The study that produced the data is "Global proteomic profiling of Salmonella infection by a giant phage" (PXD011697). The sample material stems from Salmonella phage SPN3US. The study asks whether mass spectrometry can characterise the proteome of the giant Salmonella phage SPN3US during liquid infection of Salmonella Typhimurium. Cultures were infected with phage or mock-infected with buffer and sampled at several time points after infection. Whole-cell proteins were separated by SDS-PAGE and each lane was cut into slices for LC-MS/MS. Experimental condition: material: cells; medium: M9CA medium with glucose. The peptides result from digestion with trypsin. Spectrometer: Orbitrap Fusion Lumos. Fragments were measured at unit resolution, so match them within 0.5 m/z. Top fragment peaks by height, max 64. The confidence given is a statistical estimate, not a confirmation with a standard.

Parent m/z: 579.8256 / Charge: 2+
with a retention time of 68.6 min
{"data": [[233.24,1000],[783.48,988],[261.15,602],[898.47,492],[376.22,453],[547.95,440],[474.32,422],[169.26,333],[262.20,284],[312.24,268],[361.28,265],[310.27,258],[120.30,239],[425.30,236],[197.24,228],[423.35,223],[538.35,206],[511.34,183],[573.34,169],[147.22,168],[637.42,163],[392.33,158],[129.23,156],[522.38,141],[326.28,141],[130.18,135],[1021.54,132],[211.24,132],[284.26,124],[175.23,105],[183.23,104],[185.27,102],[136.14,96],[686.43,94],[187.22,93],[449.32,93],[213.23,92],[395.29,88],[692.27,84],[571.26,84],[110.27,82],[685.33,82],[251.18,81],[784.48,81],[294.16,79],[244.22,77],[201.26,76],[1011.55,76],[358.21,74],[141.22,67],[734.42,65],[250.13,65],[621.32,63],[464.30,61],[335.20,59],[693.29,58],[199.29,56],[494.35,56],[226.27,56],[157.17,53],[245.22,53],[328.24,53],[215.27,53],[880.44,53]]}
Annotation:
147.22	y1 +K
262.20	y2 +D
361.28	y3 +V
474.32	y4 +I
573.34	y5 +V
686.43	y6 +L
783.48	y7 +P
392.33	y7(2+)
898.47	y8 +D
1011.55	y9 +L
261.15	b2 +M[+15.9949]L
376.22	b3 +D
685.33	b6 +PLV
358.21	b3-H2O
233.24	a2
784.48	y7 13C
Assignment: M[+15.9949]LDPLVIVDK
ID confidence: 0.99
Error: +0.0 ppm
Intensity explained: 48%
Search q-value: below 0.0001
Observed mass: 1157.637 Da
Order not shown by the fragments: none